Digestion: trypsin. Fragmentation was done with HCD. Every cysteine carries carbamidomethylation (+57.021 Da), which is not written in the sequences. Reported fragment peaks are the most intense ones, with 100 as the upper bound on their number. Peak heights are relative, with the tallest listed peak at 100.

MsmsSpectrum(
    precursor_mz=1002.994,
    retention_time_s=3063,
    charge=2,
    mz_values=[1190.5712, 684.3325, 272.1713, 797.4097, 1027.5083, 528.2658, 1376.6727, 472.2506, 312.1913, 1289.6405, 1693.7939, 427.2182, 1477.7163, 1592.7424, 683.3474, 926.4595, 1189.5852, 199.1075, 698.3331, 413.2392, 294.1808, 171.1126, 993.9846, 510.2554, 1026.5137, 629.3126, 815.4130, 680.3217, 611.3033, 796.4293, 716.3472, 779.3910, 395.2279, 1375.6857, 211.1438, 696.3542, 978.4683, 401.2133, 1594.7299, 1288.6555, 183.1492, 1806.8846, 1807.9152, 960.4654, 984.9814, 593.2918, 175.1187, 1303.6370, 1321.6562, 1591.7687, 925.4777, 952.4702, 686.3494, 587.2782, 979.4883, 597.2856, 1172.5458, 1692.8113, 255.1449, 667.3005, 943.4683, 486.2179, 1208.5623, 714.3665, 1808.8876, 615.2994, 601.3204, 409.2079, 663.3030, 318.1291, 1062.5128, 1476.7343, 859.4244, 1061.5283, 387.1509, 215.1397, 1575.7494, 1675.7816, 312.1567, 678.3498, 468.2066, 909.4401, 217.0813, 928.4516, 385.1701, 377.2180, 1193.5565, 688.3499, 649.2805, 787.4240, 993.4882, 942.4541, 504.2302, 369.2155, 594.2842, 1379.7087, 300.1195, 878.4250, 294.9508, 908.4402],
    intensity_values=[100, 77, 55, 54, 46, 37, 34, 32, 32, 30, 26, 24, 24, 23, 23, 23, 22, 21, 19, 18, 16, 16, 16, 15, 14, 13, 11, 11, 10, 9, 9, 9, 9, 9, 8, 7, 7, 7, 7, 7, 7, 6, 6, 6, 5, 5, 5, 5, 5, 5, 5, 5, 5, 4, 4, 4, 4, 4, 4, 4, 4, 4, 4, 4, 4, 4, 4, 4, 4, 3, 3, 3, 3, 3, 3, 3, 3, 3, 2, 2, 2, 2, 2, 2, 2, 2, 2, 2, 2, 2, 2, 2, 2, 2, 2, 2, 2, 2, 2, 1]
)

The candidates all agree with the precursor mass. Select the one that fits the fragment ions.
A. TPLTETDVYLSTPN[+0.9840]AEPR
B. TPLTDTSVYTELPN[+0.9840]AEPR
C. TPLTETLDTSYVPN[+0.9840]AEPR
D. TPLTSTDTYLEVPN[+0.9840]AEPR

B

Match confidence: 0.99
Identified fragments:
- a2, 171.1126
- y1, 175.1187
- internal PL-28, 183.1492
- b2, 199.1075
- internal PL, 211.1438
- internal LT, 215.1397
- internal TD, 217.0813
- y2-17, 255.1449
- y2, 272.1713
- b3-18, 294.1808
- internal TDT-18, 300.1195
- b3, 312.1913
- internal TDT, 318.1291
- b4-18, 395.2279
- y3, 401.2133
- b4, 413.2392
- internal PLTD, 427.2182
- y4, 472.2506
- b5-18, 510.2554
- b5, 528.2658
- y5, 587.2782
- a6, 601.3204
- b6-18, 611.3033
- internal PLTDTS, 615.2994
- b6, 629.3126
- y6-17, 667.3005
- y12-17^2+, 680.3217
- y6, 684.3325
- a7, 688.3499
- b7-18, 698.3331
- b7, 716.3472
- a8, 787.4240
- y7, 797.4097
- b8, 815.4130
- y8-18, 908.4402
- y8-17, 909.4401
- y8, 926.4595
- y17-18^2+, 943.4683
- y17^2+, 952.4702
- b9-18, 960.4654
- b9, 978.4683
- precursor-18^2+, 993.9846
- y9, 1027.5083
- b10-18, 1061.5283
- y10-18, 1172.5458
- y10, 1190.5712
- b11, 1208.5623
- y11, 1289.6405
- b12-18, 1303.6370
- b12, 1321.6562
- y12, 1376.6727
- y13, 1477.7163
- y14, 1592.7424
- y15-18, 1675.7816
- y15, 1693.7939
- y16, 1806.8846